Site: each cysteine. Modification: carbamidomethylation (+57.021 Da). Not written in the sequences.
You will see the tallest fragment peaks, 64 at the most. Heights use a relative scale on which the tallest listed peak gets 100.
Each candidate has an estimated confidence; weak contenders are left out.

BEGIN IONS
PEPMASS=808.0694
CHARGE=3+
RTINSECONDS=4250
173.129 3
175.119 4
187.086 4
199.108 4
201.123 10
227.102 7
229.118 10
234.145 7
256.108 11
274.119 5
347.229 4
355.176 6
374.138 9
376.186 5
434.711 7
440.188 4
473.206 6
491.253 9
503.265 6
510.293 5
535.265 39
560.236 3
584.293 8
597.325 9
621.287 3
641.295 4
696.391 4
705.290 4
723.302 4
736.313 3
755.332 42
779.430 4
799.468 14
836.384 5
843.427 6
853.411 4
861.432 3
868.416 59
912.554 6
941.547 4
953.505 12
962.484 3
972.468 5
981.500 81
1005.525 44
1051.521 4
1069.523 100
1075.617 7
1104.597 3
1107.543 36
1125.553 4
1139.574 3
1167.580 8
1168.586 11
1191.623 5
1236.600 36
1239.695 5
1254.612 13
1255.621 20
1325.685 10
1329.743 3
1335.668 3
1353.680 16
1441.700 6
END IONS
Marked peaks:
234.145: y2
347.229: y3
510.293: y4
597.325: y5
696.391: y6
843.427: y7
972.468: y8
1069.523: y9
535.265: y9^2+
1168.586: y10
1255.621: y11
1441.700: y12
440.188: b4
755.332: b7
868.416: b8
434.711: b8^2+
981.500: b9
491.253: b9^2+
1167.580: b10
584.293: b10^2+
1254.612: b11
1353.680: b12
779.430: y7-CH4SO
1005.525: y9-CH4SO
1051.521: y9-H2O
503.265: y9-CH4SO^2+
1104.597: y10-CH4SO
1191.623: y11-CH4SO
1236.600: b11-H2O
1335.668: b12-H2O
953.505: a9
1325.685: a12
173.129: LS-CO internal
199.108: PE-CO internal
201.123: LS internal
227.102: PE internal
229.118: DL internal
256.108: WS-H2O internal
274.119: WS internal
374.138: PEM(+15.99) internal
473.206: VPEM(+15.99) internal
560.236: PEM(+15.99)VS internal
723.302: PEM(+15.99)VSY internal
Candidate sequences:
1. (-17.03)-QRGDLSDLIWSVPEM(+15.99)VSYLSK (confidence 99%)
Elemental formula: C108H168N26O35S
Theoretical neutral mass: 2421.1886 Da
Precursor mass error: -0.9 ppm
Backbone bonds with an ion: 14 of 20
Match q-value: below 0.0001
Protein match: FAA hydrolase family protein (H16_A0361, Q0KEQ9)
Position in protein: 171-191
Observed mass: 2421.186 Da
Order not shown by the fragments: Q1-D4, L5-D7, S20-K21

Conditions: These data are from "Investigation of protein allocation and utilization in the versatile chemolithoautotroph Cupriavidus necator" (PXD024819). Sample organism: Cupriavidus necator H16. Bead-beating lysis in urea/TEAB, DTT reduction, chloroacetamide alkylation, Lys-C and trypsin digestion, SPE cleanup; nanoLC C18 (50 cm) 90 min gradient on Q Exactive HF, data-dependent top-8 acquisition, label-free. Experimental condition: strain: H16 (DSM 428); genome: GCA_000009285.2; material: whole cells; setting: chemostat steady state; medium: minimal medium, ammonium limitation (fructose carbon source); dilution rate: 0.20 per hour. Cleavage enzyme: trypsin. Fragmentation was carried out by HCD, with Q Exactive HF as the instrument.